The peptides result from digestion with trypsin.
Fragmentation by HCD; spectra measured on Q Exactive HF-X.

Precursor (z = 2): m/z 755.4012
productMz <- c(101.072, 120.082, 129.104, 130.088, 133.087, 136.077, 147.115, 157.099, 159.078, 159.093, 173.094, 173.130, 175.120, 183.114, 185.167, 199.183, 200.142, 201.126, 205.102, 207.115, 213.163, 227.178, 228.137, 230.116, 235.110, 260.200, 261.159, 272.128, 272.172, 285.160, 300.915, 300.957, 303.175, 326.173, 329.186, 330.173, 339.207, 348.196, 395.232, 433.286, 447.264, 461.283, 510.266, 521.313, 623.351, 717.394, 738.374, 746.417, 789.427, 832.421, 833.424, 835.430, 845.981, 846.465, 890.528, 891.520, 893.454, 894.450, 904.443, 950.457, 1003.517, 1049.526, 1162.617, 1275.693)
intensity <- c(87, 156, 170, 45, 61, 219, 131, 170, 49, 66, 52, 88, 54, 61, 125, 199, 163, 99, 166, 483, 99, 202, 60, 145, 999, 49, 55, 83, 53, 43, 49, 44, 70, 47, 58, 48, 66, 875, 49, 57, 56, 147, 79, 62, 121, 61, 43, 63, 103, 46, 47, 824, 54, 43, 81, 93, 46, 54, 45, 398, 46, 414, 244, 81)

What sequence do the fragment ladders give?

With a charge of 2+, the precursor at m/z 755.4012 amounts to 1508.788 Da as a neutral molecule.

Beginning at water plus a proton (19.018), read the y ions from the C-terminus:
y1 147.115: +128.097 = K
y3 395.232: +248.117 = a gap that fits F + T (order open)
y4 510.266: +115.034 = perhaps D
y5 623.351: +113.085 = L/I
y6 738.374: +115.023 = D
y7 835.430: +97.056 = P
y8 950.457: +115.027 = D
y9 1049.526: +99.069 = V
y10 1162.617: +113.091 = L/I
y11 1275.693: +113.076 = L/I
Intact peptide (MH+) less the final y ion: 234.10 = a gap that fits A + Y, or F + S, or H + P (order open)

b ions in order from the N-terminus, measured from a proton (1.007):
b2 235.110: +234.103 = a gap that fits A + Y, or F + S, or H + P (order open)
b3 348.196: +113.086 = L/I
b4 461.283: +113.087 = L/I

Together the steps give <234.103>LLVDPDL<115.034><248.117>K, with each open stretch written as its mass. Read L as L or I.

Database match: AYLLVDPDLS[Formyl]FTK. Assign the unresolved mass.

AY accounts for the 234.103 gap (calc. 234.100).
S[Formyl] accounts for the 115.034 gap (calc. 115.027).
FT accounts for the 248.117 gap (calc. 248.116).
Its calculated mass is 1508.776 Da, and the precursor gives 1508.788.

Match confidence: highly likely
Fragment ions: y_1 at 147.12, y_3 at 395.23, y_4 at 510.27, y_5 at 623.35, y_6 at 738.37, y_7 at 835.43, y_8 at 950.46, y_9 at 1049.53, y_10 at 1162.62, y_11 at 1275.69, b_2 at 235.11, b_3 at 348.20, b_4 at 461.28, y_1-H2O at 129.10, y_1-NH3 at 130.09, a_2 at 207.12, a_4 at 433.29, int(LV-CO) at 185.17, int(LL-CO) at 199.18, int(LV) at 213.16, int(LL) at 227.18, int(PDL) at 326.17, imm F at 120.08, imm Y at 136.08